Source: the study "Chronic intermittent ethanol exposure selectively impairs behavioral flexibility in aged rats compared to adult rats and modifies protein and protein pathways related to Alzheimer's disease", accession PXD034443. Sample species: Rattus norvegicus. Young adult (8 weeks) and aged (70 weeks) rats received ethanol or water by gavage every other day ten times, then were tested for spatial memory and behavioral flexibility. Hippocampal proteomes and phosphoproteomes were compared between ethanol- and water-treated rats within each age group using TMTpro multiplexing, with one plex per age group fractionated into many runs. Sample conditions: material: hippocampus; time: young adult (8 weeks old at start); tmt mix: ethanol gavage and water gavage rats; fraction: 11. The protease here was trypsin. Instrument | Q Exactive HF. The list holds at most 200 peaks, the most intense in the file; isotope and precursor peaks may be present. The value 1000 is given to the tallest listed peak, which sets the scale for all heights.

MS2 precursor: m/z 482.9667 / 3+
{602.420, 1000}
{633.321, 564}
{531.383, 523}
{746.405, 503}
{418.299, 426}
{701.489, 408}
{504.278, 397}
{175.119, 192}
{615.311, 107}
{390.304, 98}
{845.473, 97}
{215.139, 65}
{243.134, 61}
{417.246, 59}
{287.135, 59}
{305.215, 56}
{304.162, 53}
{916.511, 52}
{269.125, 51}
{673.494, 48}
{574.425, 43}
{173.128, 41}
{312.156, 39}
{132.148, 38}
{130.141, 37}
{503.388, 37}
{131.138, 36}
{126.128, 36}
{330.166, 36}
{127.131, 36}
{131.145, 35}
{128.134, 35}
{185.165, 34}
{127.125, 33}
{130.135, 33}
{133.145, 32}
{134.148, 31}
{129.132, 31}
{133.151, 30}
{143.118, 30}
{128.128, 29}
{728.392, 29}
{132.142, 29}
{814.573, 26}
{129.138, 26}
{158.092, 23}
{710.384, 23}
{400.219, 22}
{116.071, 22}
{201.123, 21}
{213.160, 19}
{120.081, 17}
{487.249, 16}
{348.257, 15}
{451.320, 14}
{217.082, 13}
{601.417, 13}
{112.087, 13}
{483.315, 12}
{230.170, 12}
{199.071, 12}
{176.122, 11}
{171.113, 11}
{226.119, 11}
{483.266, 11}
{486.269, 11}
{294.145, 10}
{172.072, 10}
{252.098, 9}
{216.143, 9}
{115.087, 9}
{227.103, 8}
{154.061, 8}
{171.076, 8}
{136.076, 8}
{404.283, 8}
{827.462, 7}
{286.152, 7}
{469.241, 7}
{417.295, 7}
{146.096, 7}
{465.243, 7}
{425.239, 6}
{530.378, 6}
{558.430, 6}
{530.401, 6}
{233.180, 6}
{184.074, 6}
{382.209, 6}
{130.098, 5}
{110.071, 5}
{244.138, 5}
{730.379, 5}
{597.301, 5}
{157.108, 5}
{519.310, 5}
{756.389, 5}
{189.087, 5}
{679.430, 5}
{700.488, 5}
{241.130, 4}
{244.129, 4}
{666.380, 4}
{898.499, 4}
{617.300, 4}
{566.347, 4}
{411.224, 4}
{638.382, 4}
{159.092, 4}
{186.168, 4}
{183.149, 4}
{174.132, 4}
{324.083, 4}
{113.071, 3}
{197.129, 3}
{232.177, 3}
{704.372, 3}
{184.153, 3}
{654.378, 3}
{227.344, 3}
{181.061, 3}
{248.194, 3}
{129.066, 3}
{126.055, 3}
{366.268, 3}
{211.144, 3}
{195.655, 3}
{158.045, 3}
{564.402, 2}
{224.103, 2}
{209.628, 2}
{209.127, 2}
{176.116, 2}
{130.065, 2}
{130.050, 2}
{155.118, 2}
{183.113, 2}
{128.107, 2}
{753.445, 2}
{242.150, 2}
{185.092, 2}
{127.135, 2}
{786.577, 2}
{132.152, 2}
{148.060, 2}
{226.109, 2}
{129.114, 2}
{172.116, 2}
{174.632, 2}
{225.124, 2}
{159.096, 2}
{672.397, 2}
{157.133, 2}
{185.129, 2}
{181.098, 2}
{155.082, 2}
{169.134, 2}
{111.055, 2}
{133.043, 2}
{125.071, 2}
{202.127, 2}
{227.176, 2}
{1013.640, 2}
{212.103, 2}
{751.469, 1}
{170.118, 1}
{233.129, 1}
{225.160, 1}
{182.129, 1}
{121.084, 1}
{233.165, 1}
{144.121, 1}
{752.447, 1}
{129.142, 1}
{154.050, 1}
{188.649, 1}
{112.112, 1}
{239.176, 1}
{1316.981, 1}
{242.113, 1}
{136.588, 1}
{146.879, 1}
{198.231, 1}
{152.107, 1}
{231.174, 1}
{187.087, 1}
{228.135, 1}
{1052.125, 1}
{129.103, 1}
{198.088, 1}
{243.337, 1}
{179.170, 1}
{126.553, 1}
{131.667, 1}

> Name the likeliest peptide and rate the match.
(tmtpro)-LIAVLESIER
Assignment confidence: 0.99
Close rivals: none close

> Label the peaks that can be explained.
112.087: imm. R-NH3; 126.128: reporter ion; 127.125: reporter ion; 127.131: reporter ion; 127.135: reporter ion; 128.128: reporter ion; 128.134: reporter ion; 129.114: imm. R; 129.132: reporter ion; 129.138: reporter ion; 129.142: reporter ion; 130.135: reporter ion; 130.141: reporter ion; 131.138: reporter ion; 131.145: reporter ion; 132.142: reporter ion; 132.148: reporter ion; 132.152: reporter ion; 133.145: reporter ion; 133.151: reporter ion; 134.148: reporter ion; 143.118: int. AV-CO; 144.121: int. AV-CO isotope; 157.108: y1-H2O; 157.133: int. IA-CO; 158.092: y1-NH3; 159.096: y1-NH3 isotope; 171.113: int. AV; 172.116: int. AV isotope; 173.128: int. SI-CO; 174.132: int. SI-CO isotope; 175.119: y1; 176.122: y1 isotope; 183.113: int. SI-H2O; 185.129: int. IA; 185.165: int. VL-CO; 186.168: int. VL-CO isotope; 189.087: int. ES-CO; 199.071: int. ES-H2O; 201.123: int. SI; 202.127: int. SI isotope; 209.127: y3++; 213.160: int. VL; 215.139: int. LE-CO; 216.143: int. LE-CO isotope; 217.082: int. ES; 225.124: int. LE-H2O; 243.134: int. LE; 244.129: y4-NH3++; 244.138: int. LE isotope; 286.152: y2-H2O; 287.135: y2-NH3; 304.162: y2; 305.215: whole tag; 312.156: int. LES-H2O; 330.166: int. LES; 390.304: a1; 400.219: y3-NH3; 417.246: y3; 418.299: b1; 486.269: y4-H2O; 487.249: y4-NH3; 503.388: a2; 504.278: y4; 531.383: b2; 574.425: a3; 602.420: b3; 615.311: y5-H2O; 633.321: y5; 673.494: a4; 701.489: b4; 728.392: y6-H2O; 746.405: y6; 786.577: a5; 814.573: b5; 827.462: y7-H2O; 845.473: y7; 898.499: y8-H2O; 916.511: y8

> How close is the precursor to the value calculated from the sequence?
m/z calculated: 482.9665. Resulting error: +0.3 ppm.